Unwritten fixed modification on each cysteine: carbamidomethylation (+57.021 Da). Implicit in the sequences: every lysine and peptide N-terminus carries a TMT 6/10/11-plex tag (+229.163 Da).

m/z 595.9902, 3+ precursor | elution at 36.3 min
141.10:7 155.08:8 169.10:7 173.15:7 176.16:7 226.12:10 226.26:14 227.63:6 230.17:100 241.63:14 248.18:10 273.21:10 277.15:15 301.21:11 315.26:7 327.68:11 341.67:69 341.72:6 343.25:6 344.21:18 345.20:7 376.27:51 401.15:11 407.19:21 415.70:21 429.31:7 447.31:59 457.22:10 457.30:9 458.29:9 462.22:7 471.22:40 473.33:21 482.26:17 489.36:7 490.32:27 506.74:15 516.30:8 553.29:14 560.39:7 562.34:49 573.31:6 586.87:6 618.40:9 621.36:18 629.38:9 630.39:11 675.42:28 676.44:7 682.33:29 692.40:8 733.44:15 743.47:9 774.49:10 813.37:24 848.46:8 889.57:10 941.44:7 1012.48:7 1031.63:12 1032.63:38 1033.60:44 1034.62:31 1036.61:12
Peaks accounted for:
| m/z | ion |
|---|---|
| 376.27 | y1 +K |
| 447.31 | y2 +A |
| 562.34 | y3 +D |
| 675.42 | y4 +I |
| 774.49 | y5 +V |
| 345.20 | b1 +D |
| 482.26 | b2 +H |
| 241.63 | b2(2+) |
| 553.29 | b3 +A |
| 277.15 | b3(2+) |
| 682.33 | b4 +E |
| 341.67 | b4(2+) |
| 813.37 | b5 +M |
| 407.19 | b5(2+) |
| 941.44 | b6 +Q |
| 471.22 | b6(2+) |
| 1012.48 | b7 +A |
| 506.74 | b7(2+) |
| 462.22 | b6-H2O(2+) |
| 230.17 | tag ion |
Candidates, best first:
* DHAEMQAVIDAK (99%)
PTMs: only the fixed ones
Calculated monoisotopic mass: 1784.9497 Da
Precursor mass error: -0.5 ppm
Backbone bonds with an ion: 11 of 11
Protein match: Ras GTPase-activating protein nGAP (RASAL2, Q9UJF2)
Protein positions: 1067-1078
Measured neutral mass: 1784.949 Da
Residues the ladder does not order: none

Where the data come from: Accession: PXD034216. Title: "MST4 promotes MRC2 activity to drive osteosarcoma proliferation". Sample origin: Homo sapiens. Experimental condition: strain: SaOS-2; material: osteosarcoma cells; tmt mix: MST4 overexpression and empty vector control, three replicates each. Proteolysis was carried out with trypsin. Acquisition: HCD on Orbitrap Fusion.